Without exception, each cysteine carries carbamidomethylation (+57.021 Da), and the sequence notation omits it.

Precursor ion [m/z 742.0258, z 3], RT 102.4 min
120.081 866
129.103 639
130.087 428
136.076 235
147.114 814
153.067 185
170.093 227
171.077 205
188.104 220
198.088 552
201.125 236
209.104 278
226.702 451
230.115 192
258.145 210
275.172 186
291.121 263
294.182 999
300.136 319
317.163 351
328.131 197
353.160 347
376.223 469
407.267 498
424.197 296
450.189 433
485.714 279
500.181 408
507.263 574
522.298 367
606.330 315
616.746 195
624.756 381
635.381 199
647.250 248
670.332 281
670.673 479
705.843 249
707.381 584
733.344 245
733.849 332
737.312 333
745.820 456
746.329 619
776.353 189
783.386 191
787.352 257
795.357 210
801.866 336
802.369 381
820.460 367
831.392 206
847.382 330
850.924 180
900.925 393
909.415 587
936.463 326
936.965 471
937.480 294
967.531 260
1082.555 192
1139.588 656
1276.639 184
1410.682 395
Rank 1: NTHATTHNAYDLEVIDIFK + a sodium ion in place of a proton (+21.982 Da) (site open) (90%)
Protein: Poly [ADP-ribose] polymerase 1 (PARP1, P09874) | Taxon: Homo sapiens | Observed mass: 2223.056 Da
What each peak is:
y1	147.11
y2	294.18
y3	407.27
y4	522.30
y5	635.38
y10	1276.64
y16^2	936.46
y17^3	670.33
b3	353.16
b4	424.20
b11^2	624.76
b13^2	745.82
b14^2	795.36
b16^2	909.42
y1-H2O	129.10
y1-NH3	130.09
b2-H2O	198.09
b7-NH3	746.33
b13-NH3^2	737.31
a2	188.10
HA internal	209.10
Imm-F	120.08
Imm-Y	136.08
y16^2 M+1	936.97

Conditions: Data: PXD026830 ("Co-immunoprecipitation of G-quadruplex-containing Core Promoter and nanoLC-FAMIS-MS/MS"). Sampled organism(s): Homo sapiens. The sample: strain: HEK293T; material: nuclear extract; extract: pull-down with biotinylated G4-containing core promoter DNA; treatment: vehicle (DMSO). The proteins were cleaved with trypsin. MS/MS on Orbitrap Exploris 480, fragmentation by HCD.